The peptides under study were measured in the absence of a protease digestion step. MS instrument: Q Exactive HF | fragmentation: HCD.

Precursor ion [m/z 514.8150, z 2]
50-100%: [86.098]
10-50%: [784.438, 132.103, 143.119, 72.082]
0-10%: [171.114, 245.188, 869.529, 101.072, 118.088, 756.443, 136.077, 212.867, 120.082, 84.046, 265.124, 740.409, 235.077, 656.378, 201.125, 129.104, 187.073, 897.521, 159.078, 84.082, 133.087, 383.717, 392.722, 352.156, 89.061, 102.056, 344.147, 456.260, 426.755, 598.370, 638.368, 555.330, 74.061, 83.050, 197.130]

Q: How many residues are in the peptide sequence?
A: Residue count: 9.

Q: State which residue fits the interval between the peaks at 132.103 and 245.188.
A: The distance between the peaks is 113.085, which fits the residue mass of leucine or isoleucine (L/I), 113.084.

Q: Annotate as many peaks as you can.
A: 72.082 is immonium V, 74.061 is immonium T, 84.046 is immonium E-H2O, 86.098 is immonium L/I, 101.072 is immonium Q, 102.056 is immonium E, 132.103 is y1, 159.078 is a2, 187.073 is b2, 201.125 is int(VT), 245.188 is y2, 383.717 is b7-H2O++, 392.722 is b7++, 456.260 is b4, 555.330 is b5, 638.368 is b6-H2O, 656.378 is b6, 756.443 is a7, 784.438 is b7, 869.529 is a8, 897.521 is b8

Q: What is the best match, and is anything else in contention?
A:
1. GELRVTQIL [99%]